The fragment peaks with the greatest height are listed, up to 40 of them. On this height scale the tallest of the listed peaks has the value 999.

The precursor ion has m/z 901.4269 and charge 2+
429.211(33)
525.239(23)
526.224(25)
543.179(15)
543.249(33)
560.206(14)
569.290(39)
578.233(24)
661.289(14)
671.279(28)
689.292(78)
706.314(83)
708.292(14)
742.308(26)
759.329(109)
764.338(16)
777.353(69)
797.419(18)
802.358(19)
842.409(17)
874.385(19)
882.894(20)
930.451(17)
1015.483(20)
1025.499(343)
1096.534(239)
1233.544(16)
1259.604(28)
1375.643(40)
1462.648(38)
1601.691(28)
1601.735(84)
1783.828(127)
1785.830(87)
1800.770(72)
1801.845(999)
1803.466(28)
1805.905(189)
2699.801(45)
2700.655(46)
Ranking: {"SIGGNNYAPMDITGTYK": "90%"}
Modified residues: none
Monoisotopic mass: 1800.8352 Da
Intensity explained: 70%
Bond coverage: 7 of 16
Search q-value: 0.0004
Annotated peaks: y5 569.29, y7 797.42, y9 1025.50, y10 1096.53, y11 1259.60, y15 1601.74, b5 429.21, b6 543.25, b7 706.31, b8 777.35, b12 1233.54, y14-NH3^2 764.34, b6-H2O 525.24, b6-NH3 526.22, b7-NH3 689.29, b8-H2O 759.33, prec 1801.85

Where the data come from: The digesting enzyme was trypsin. Instrument: timsTOF Pro.